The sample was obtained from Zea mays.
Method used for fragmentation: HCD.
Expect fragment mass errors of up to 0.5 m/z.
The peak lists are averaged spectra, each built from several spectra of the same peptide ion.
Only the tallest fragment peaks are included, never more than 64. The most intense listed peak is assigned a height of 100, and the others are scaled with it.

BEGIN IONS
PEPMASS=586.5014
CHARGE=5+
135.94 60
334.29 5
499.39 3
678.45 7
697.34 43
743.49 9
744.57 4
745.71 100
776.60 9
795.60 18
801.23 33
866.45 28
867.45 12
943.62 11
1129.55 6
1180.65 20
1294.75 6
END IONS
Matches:
1. HEDAENIGYVIPTPVITHFIEDYKK - 60%
Peak assignments:
  745.71 y12^2+
  135.94 Imm-Y
  697.34 y11^2+
  866.45 b8
  1180.65 y9
  795.60 y6
  867.45 b8 isotope
  678.45 b6-18